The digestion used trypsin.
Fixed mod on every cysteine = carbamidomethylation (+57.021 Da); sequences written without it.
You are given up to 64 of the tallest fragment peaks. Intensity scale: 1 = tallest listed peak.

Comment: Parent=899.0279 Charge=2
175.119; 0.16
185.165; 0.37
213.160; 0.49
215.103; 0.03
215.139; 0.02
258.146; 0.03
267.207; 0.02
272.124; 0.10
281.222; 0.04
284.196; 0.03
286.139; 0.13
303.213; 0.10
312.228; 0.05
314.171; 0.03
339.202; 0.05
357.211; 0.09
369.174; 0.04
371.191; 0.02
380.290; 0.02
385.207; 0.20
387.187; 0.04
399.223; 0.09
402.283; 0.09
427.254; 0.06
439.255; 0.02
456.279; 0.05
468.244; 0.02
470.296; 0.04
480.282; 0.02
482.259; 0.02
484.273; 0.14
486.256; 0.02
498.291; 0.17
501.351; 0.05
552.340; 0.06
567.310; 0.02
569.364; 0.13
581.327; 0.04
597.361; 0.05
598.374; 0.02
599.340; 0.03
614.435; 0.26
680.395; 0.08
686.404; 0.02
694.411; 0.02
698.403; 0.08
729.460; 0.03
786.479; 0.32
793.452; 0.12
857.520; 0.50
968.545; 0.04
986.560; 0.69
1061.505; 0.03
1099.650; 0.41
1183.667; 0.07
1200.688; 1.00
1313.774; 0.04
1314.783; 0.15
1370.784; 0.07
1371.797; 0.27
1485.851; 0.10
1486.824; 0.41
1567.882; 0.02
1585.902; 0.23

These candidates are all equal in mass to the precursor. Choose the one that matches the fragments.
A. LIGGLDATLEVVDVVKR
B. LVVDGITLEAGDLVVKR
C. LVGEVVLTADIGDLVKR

Option B.

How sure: near certain
Annotated peaks: 175.119 is y1 +R; 303.213 is y2 +K; 402.283 is y3 +V; 501.351 is y4 +V; 614.435 is y5 +L; 729.460 is y6 +D; 786.479 is y7 +G; 857.520 is y8 +A; 986.560 is y9 +E; 1099.650 is y10 +L; 1200.688 is y11 +T; 1313.774 is y12 +I; 1370.784 is y13 +G; 213.160 is b2 +LV; 312.228 is b3 +V; 427.254 is b4 +D; 484.273 is b5 +G; 597.361 is b6 +I; 698.403 is b7 +T; 968.545 is y9-18; 1183.667 is y11-17; 1567.882 is y15-17; 680.395 is b7-18; 185.165 is a2; 456.279 is a5; 569.364 is a6; 215.103 is VD internal; 215.139 is IT internal; 272.124 is VDG internal; 286.139 is DGI internal; 314.171 is VVD internal; 371.191 is VVDG internal; 385.207 is VDGI internal; 387.187 is DGIT internal